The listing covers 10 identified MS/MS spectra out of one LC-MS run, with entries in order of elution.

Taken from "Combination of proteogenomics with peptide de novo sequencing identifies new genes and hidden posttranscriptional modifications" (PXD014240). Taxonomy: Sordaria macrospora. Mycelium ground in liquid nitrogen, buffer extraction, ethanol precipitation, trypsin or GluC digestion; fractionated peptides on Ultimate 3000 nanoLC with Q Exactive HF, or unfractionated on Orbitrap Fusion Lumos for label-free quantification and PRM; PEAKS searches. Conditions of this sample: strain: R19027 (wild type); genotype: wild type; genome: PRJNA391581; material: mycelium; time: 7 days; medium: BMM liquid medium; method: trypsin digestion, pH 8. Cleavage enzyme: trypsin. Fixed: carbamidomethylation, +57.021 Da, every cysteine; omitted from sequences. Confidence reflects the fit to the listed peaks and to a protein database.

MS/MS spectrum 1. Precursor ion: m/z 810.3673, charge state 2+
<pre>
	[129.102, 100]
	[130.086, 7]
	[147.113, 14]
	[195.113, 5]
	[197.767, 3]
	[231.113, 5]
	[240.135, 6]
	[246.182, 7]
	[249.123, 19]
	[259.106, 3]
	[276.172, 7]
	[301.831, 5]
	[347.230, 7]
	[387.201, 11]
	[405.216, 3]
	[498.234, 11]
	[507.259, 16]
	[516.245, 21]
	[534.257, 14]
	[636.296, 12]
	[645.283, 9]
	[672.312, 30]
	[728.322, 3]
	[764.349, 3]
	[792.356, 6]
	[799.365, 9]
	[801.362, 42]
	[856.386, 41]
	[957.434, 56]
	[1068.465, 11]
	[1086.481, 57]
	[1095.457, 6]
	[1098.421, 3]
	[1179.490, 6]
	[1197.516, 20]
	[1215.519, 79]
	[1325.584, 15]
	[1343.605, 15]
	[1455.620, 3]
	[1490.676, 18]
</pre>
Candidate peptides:
1) EFKEETGYECTVK (prob. 99%)
Share of listed intensity explained: 90%; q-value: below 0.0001; Source protein: Nudix hydrolase domain-containing protein (SMACR_08825, A0A8S8ZEF6); Observed mass: 1618.720 Da
Fragment ions:
y1-18: 129.102
y1-17: 130.086
y1: 147.113
y2: 246.182
a2: 249.123
b2-18: 259.106
internal FK: 276.172
y3: 347.230
b3-18: 387.201
b3: 405.216
y4: 507.259
b4-18: 516.245
b4: 534.257
y5: 636.296
b5-18: 645.283
y11^2: 672.312
b6: 764.349
y6: 799.365
precursor-18^2: 801.362
y7: 856.386
y8: 957.434
y9-18: 1068.465
y9: 1086.481
b9-18: 1095.457
y10-18: 1197.516
y10: 1215.519
y11: 1343.605
b12-18: 1455.620
y12: 1490.676

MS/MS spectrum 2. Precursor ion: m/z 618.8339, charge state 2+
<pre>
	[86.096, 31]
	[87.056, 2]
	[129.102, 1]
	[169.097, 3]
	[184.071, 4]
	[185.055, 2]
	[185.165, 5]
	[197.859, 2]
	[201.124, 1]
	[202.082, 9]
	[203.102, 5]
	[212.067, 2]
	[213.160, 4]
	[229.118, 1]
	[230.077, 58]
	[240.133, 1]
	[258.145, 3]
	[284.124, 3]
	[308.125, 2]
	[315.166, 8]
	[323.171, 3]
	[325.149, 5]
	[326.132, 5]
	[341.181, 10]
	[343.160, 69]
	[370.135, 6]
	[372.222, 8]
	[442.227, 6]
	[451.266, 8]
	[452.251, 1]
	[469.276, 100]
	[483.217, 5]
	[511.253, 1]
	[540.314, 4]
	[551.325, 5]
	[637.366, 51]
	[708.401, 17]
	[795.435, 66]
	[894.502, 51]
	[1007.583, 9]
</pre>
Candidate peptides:
1) NDIVSAPAPPQK (prob. 99%)
Share of listed intensity explained: 93%; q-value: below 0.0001; Source protein: DEAD/DEAH box helicase (SMACR_01134, A0A8S8ZM46); Observed mass: 1235.653 Da
Fragment ions:
L/I immonium: 86.096
a1: 87.056
y1-18: 129.102
internal AP: 169.097
internal IV-28: 185.165
internal DI-28: 201.124
a2: 202.082
b2-18: 212.067
internal IV: 213.160
internal DI: 229.118
b2: 230.077
internal APA: 240.133
y2-17: 258.145
a3: 315.166
internal PPQ: 323.171
b3-18: 325.149
b3-17: 326.132
b3: 343.160
y3: 372.222
b4: 442.227
y4-18: 451.266
y4-17: 452.251
y4: 469.276
b5-18: 511.253
y5: 540.314
y6: 637.366
y7: 708.401
y8: 795.435
y9: 894.502
y10: 1007.583

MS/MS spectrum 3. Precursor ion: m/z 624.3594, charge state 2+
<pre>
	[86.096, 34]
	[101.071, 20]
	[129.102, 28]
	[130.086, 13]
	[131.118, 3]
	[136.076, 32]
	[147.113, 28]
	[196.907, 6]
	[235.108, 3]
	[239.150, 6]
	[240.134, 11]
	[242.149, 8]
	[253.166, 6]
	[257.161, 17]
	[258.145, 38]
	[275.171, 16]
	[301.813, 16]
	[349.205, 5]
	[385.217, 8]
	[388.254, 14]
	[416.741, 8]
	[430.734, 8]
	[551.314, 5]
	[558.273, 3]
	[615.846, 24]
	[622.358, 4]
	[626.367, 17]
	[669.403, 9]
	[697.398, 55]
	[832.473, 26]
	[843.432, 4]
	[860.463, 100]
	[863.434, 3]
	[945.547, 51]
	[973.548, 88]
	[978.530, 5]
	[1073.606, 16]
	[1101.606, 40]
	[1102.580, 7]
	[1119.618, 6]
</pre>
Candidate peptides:
1) LRDIQAYLQK (prob. 99%)
Share of listed intensity explained: 91%; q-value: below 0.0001; Source protein: MPN domain-containing protein (SMACR_02307, A0A8S9A0N4); Observed mass: 1246.704 Da
Fragment ions:
L/I immonium: 86.096
Q immonium: 101.071
y1-18: 129.102
y1-17: 130.086
Y immonium: 136.076
y1: 147.113
internal AY: 235.108
internal IQ: 242.149
b2-17: 253.166
y2-18: 257.161
y2-17: 258.145
y2: 275.171
b6^2: 349.205
b3: 385.217
y3: 388.254
b7^2: 430.734
y4: 551.314
precursor-17^2: 615.846
y5: 622.358
b5: 626.367
a6: 669.403
b6: 697.398
a7: 832.473
b7-17: 843.432
b7: 860.463
a8: 945.547
b8: 973.548
y8: 978.530
a9: 1073.606
b9: 1101.606

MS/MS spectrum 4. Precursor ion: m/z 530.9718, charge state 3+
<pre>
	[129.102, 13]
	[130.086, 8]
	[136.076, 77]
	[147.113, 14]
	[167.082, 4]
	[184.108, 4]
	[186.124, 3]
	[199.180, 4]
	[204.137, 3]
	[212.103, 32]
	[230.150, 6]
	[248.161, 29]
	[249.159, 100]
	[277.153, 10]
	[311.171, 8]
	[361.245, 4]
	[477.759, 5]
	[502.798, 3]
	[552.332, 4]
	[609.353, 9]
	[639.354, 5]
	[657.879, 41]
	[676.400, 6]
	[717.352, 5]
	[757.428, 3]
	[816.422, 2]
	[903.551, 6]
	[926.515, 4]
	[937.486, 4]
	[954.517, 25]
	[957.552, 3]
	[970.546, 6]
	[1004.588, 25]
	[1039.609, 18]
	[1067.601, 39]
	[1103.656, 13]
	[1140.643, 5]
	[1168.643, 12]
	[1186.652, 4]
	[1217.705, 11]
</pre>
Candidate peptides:
1) YIPNVTARPFAITK (prob. 99%)
Share of listed intensity explained: 73%; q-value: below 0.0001; Source protein: Fatty acid synthase subunit beta (SMACR_00840, A0A8S8ZKQ6); Observed mass: 1589.894 Da
Fragment ions:
y1-18: 129.102
y1-17: 130.086
Y immonium: 136.076
y1: 147.113
internal PN-28: 184.108
internal PN: 212.103
y2-18: 230.150
y2: 248.161
a2: 249.159
b2: 277.153
internal PNV: 311.171
y3: 361.245
y9^2: 502.798
y10^2: 552.332
y11^2: 609.353
internal PNVTAR: 639.354
y12^2: 657.879
y6: 676.400
y9: 1004.588
y10: 1103.656
y11: 1217.705

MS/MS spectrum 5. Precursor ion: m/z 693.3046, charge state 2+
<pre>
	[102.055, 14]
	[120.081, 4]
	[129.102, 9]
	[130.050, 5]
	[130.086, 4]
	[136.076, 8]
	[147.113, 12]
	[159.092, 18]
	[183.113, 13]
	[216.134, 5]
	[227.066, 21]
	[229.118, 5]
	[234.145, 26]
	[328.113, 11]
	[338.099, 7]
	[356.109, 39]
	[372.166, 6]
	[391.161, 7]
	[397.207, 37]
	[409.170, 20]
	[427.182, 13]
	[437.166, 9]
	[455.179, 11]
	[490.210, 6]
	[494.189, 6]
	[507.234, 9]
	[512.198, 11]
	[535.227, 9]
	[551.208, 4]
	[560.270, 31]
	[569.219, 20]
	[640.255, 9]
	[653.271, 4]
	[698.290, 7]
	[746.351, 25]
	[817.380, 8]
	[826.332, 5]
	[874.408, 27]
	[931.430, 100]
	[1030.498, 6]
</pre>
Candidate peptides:
1) [-17.0265]-QDEVGGAWYYSK (prob. 99%)
Share of listed intensity explained: 87%; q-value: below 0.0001; Source protein: Thiol-specific monooxygenase (SMACR_02604, A0A8S9A3D5); Observed mass: 1384.595 Da
Fragment ions:
E immonium: 102.055
y1-18: 129.102
y1-17: 130.086
Y immonium: 136.076
y1: 147.113
W immonium: 159.092
y2-18: 216.134
b2: 227.066
internal EV: 229.118
y2: 234.145
a3: 328.113
b3-18: 338.099
b3: 356.109
internal GGAW: 372.166
y3: 397.207
a4: 427.182
b4-18: 437.166
b4: 455.179
b5-18: 494.189
y9-17^2: 507.234
b5: 512.198
b6-18: 551.208
y4: 560.270
b6: 569.219
b7: 640.255
y5: 746.351
y6: 817.380
b8: 826.332
y7: 874.408
y8: 931.430
y9: 1030.498

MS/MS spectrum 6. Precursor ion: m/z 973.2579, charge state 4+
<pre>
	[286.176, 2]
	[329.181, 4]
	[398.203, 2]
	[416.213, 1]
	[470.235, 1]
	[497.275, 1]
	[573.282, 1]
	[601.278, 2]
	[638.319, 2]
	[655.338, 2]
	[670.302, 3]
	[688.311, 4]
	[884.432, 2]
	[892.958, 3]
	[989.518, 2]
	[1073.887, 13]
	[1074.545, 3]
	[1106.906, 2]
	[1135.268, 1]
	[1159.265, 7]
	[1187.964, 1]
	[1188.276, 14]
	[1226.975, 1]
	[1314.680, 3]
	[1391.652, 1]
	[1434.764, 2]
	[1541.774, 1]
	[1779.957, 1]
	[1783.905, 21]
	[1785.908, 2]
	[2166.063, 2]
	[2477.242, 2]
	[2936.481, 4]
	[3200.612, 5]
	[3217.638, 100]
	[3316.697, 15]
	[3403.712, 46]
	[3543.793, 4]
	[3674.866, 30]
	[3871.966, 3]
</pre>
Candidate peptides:
1) TNLSASVPALSSERPLTPGLDSRPEPVEPQFVNTQR (prob. 90%)
Share of listed intensity explained: 79%; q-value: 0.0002; Source protein: TOG domain-containing protein (SMACR_00859, A0A8S9A486); Observed mass: 3889.002 Da
Fragment ions:
b3: 329.181
b4-18: 398.203
b4: 416.213
internal SERP: 470.235
b7-18: 655.338
y8: 989.518
y19-18^2: 1074.545
y31^3: 1135.268
y33^3: 1187.964
y11: 1314.680
y15: 1783.905
b34-17^2: 1785.908
y19: 2166.063
y22: 2477.242
y26: 2936.481
y29-17: 3200.612
y29: 3217.638
y30: 3316.697
y31: 3403.712
y33-18: 3543.793
y34: 3674.866

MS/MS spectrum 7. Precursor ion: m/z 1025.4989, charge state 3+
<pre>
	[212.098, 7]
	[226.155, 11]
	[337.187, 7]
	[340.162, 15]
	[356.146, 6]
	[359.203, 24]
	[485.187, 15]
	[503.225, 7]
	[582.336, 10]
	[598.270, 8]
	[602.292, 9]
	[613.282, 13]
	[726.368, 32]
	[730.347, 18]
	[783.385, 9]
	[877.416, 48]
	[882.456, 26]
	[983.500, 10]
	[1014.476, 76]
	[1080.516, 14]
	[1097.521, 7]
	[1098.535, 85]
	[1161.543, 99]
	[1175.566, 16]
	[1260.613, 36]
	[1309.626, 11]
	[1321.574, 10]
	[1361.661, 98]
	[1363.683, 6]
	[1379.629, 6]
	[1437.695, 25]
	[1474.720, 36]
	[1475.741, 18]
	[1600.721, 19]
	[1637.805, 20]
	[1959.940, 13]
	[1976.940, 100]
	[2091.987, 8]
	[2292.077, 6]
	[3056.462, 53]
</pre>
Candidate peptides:
1) KPEEEIGVTDPNQYITVFHFQNEPSR (prob. 99%)
Share of listed intensity explained: 81%; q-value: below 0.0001; Source protein: ubiquitinyl hydrolase 1 (SMACR_02643, A0A8S9A397); Observed mass: 3073.475 Da
Fragment ions:
b2: 226.155
b3-18: 337.187
internal PNQ: 340.162
internal PEE: 356.146
y3: 359.203
internal PEEE: 485.187
internal PNQY: 503.225
internal PEEEI: 598.270
y5: 602.292
b5: 613.282
b6: 726.368
y6: 730.347
b7: 783.385
y7: 877.416
b8: 882.456
b9: 983.500
y8: 1014.476
b10-18: 1080.516
b10: 1098.535
y9: 1161.543
y10: 1260.613
b12: 1309.626
y11: 1361.661
b13: 1437.695
y13: 1637.805
y16-17: 1959.940
y16: 1976.940
y17: 2091.987

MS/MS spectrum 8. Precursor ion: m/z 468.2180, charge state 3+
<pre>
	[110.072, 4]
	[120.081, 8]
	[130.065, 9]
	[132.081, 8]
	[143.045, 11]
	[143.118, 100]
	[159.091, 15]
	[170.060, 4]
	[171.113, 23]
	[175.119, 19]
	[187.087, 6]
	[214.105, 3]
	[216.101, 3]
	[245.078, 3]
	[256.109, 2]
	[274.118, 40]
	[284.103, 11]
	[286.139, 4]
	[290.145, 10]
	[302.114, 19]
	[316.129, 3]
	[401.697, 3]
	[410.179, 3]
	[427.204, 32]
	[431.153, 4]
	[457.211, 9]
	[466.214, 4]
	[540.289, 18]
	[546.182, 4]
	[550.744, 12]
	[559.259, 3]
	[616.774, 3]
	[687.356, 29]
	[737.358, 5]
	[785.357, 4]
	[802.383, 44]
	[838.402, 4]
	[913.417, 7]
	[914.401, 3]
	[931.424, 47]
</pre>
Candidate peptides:
1) GLDWEDFIHDR (prob. 99%)
Share of listed intensity explained: 88%; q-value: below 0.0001; Source protein: ATP-dependent RNA helicase DHH1 (SMACR_06365, A0A8S8ZH69); Observed mass: 1401.632 Da
Fragment ions:
H immonium: 110.072
F immonium: 120.081
a2: 143.118
W immonium: 159.091
b2: 171.113
y1: 175.119
y3^2: 214.105
internal ED: 245.078
internal DW-28: 274.118
b3: 286.139
y2: 290.145
internal DW: 302.114
internal WE: 316.129
y6^2: 401.697
y3-17: 410.179
y3: 427.204
internal DWE: 431.153
y7-18^2: 457.211
y7^2: 466.214
y4: 540.289
internal DWED: 546.182
y8-17^2: 550.744
y8^2: 559.259
y9^2: 616.774
y5: 687.356
y6-17: 785.357
y6: 802.383
y7-18: 913.417
y7-17: 914.401
y7: 931.424

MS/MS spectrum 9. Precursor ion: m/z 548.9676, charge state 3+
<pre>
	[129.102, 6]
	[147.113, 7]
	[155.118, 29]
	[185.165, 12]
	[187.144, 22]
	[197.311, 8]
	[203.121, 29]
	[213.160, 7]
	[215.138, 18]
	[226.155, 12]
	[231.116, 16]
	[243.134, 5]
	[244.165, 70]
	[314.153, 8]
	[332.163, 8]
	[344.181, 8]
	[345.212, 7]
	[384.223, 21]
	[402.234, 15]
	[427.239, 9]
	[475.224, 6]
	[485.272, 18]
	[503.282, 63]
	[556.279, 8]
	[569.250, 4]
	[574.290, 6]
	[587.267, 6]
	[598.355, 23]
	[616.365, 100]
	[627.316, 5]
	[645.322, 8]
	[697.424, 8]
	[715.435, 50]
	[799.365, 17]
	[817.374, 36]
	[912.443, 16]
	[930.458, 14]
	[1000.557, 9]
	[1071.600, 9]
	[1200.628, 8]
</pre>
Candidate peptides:
1) VMTLEAGDIVLTGTPK (prob. 99%)
Share of listed intensity explained: 92%; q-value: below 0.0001; Source protein: Fumarylacetoacetase-like C-terminal domain-containing protein (SMACR_02997, A0A8S8ZZJ4); Observed mass: 1643.881 Da
Fragment ions:
y1-18: 129.102
y1: 147.113
internal IV-28: 185.165
internal TL-28: 187.144
a2: 203.121
internal IV: 213.160
internal TL: 215.138
y2-18: 226.155
b2: 231.116
internal LE: 243.134
y2: 244.165
b3-18: 314.153
b3: 332.163
internal TLE: 344.181
y3: 345.212
y4-18: 384.223
y4: 402.234
b4-18: 427.239
internal MTLE: 475.224
y5-18: 485.272
y5: 503.282
b5-18: 556.279
b5: 574.290
y6-18: 598.355
y6: 616.365
b6-18: 627.316
b6: 645.322
y7-18: 697.424
y7: 715.435
b8-18: 799.365
b8: 817.374
b9-18: 912.443
b9: 930.458
y10: 1000.557
y11: 1071.600

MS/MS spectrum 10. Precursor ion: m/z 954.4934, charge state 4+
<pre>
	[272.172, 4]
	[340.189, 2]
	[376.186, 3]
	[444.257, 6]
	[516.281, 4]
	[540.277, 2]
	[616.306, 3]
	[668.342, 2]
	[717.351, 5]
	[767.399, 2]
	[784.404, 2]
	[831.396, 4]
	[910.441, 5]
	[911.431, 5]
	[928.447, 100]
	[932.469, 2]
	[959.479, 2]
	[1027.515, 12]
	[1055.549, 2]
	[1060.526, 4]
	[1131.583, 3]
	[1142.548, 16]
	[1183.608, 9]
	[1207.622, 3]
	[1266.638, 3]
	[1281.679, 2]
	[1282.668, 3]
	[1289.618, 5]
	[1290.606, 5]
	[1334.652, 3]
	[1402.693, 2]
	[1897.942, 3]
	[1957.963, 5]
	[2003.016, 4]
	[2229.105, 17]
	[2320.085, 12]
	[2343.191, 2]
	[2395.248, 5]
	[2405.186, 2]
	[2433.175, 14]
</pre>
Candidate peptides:
1) LSAPFPGSAQVGAVATGFSKEPEIALFDVPNTGDATPR (prob. 90%)
Share of listed intensity explained: 75%; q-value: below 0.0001; Source protein: Guanine nucleotide-exchange factor SEC12 (SMACR_06448, A0A8S8ZIM4); Observed mass: 3813.944 Da
Fragment ions:
y2: 272.172
internal PEI: 340.189
internal LFD: 376.186
y4: 444.257
b5: 516.281
internal PGSAQV: 540.277
y6: 616.306
y7: 717.351
y8: 831.396
y9-18: 910.441
y9-17: 911.431
y9: 928.447
y10: 1027.515
b11: 1055.549
y11: 1142.548
b13: 1183.608
b14: 1282.668
y12: 1289.618
y13: 1402.693
b21: 2003.016
b23: 2229.105
b25-18: 2395.248